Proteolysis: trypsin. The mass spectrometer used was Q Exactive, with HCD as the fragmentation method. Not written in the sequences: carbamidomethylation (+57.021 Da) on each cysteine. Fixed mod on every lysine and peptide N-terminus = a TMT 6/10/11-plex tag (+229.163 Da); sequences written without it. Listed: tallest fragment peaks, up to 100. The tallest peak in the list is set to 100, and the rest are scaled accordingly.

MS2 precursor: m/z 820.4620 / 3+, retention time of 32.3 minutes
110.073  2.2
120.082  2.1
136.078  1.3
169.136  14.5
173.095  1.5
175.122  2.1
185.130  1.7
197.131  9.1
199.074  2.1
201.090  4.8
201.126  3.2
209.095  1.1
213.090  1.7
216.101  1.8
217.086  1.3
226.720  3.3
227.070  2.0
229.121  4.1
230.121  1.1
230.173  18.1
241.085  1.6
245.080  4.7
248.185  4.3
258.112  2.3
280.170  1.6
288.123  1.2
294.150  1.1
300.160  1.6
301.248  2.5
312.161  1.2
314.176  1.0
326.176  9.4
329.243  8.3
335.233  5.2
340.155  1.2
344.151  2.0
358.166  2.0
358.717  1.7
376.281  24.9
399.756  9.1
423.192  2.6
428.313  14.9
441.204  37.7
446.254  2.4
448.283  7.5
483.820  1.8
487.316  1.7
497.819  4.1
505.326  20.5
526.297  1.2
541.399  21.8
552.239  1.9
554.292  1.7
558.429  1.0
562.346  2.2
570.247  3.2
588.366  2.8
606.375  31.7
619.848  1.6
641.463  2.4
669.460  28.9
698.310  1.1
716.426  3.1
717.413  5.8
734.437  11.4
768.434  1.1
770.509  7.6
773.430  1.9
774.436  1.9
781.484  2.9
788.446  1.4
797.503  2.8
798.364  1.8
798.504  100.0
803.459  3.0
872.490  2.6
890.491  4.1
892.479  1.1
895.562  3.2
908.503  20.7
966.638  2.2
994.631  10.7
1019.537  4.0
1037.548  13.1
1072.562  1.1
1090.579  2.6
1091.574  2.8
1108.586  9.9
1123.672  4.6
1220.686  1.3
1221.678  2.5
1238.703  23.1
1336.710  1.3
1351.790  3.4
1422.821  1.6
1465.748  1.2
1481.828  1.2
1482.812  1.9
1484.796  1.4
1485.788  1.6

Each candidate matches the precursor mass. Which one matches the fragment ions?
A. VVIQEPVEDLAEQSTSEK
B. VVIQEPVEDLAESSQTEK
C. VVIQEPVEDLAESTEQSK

(B)
Tally of matched b and y ions: 19 for A, 21 for B and 18 for C.

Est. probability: 99%
What each peak is:
y_1 376.281
y_2 505.326
y_3 606.375
y_4 734.437
y_6 908.503
y_7 1037.548
y_8 1108.586
y_9 1221.678
y_10 1336.710
y_11 1465.748
b_1 329.243
b_2 428.313
b_3 541.399
b_4 669.460
b_5 798.504
b_6 895.562
b_7 994.631
b_8 1123.672
b_9 1238.703
b_10 1351.790
b_11 1422.821
y_2-H2O 487.316
y_3-H2O 588.366
y_4-H2O 716.426
y_4-NH3 717.413
y_4-H2O++ 358.717
y_5-H2O 803.459
y_6-H2O 890.491
y_7-H2O 1019.537
y_8-H2O 1090.579
b_5-NH3 781.484
b_9-H2O 1220.686
a_1 301.248
a_4 641.463
a_5 770.509
a_7 966.638
int(PV-CO) 169.136
int(AE-CO) 173.095
int(LA) 185.130
int(PV) 197.131
int(ES-H2O) 199.074
int(AE) 201.090
int(VE-CO) 201.126
int(SQ) 216.101
int(ES) 217.086
int(ED-H2O) 227.070
int(VE) 229.121
int(QT) 230.121
int(ED) 245.080
int(QE) 258.112
int(AES) 288.123
int(DLA) 300.160
int(LAE) 314.176
int(EPV) 326.176
int(EDL-H2O) 340.155
int(VED) 344.151
int(EDL) 358.166
int(PVED) 441.204
int(PVEDL) 554.292
cleaved tag 230.173
y_8-H2O M+1 1091.574